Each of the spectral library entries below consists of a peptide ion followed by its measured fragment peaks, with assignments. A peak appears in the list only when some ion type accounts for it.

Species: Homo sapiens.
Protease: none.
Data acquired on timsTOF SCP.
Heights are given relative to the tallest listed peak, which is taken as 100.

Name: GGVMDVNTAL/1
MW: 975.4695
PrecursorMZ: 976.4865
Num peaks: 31
214.118 7 b3
287.139 7 internal-NTA
317.167 6 a4
345.161 14 b4
346.149 20 internal-VMD
400.226 18 y4-H2O
418.234 25 y4
442.179 16 b5-H2O
445.212 9 internal-VMDV
460.189 39 b5
499.285 14 y5-H2O
500.261 21 y5-NH3
517.285 15 y5
531.255 65 a6
541.258 20 b6-H2O
559.259 92 b6
615.288 56 y6-NH3
645.307 26 a7
656.277 27 b7-NH3
673.297 63 b7
746.348 37 y7-NH3
756.343 51 b8-H2O
757.324 8 b8-NH3
763.361 12 y7
774.348 100 b8
817.393 12 a9
827.375 13 b9-H2O
828.362 42 b9-NH3
844.423 12 y8-H2O
845.392 73 b9
958.473 43 precursor-H2O
Certainty: 0.99

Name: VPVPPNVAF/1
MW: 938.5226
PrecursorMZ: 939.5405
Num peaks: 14
309.160 1 internal-PPN
393.253 1 b4
408.227 7 internal-VPPN
479.264 4 internal-PPNVA
547.289 4 y5
604.348 3 b6
627.324 1 y6-NH3
644.342 100 y6
686.388 1 b7-NH3
703.415 14 b7
743.405 2 y7
774.455 6 b8
840.467 4 y8
921.522 2 precursor-H2O
Certainty: 0.99

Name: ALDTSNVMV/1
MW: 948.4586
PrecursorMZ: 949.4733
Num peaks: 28
249.133 3 y2
285.124 2 internal-TSN-H2O
300.159 4 b3
301.154 8 internal-SNV
303.135 4 internal-TSN
330.169 2 internal-LDT
345.165 3 internal-NVM
401.207 16 b4
402.204 8 internal-TSNV
418.161 7 internal-DTSN
432.196 5 internal-SNVM
445.221 3 y4-NH3
462.244 3 y4
470.228 20 b5-H2O
584.273 34 b6-H2O
585.265 11 b6-NH3
602.283 40 b6
650.324 4 y6
673.354 16 a7
683.336 16 b7-H2O
684.324 42 b7-NH3
701.350 100 b7
748.332 3 y7-NH3
804.396 2 a8
814.382 9 b8-H2O
815.368 5 b8-NH3
832.397 14 b8
932.444 3 precursor-NH3
Certainty: 0.99

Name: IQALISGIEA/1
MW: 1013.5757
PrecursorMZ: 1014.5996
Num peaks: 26
219.096 2 y2
242.151 4 b2
313.189 68 b3
371.233 8 internal-LISG
385.250 5 internal-ALIS
387.188 7 internal-SGIE
398.280 26 a4
426.273 100 b4
476.235 12 y5
511.358 12 a5
521.347 3 b5-H2O
539.355 49 b5
589.319 22 y6
608.379 12 b6-H2O
626.392 5 b6
655.415 12 a7
665.397 26 b7-H2O
683.412 54 b7
702.397 9 y7
768.495 12 a8
773.439 3 y8
779.475 5 b8-NH3
796.496 32 b8
884.476 3 y9-NH3
925.542 6 b9
996.578 6 precursor-H2O
Certainty: 0.99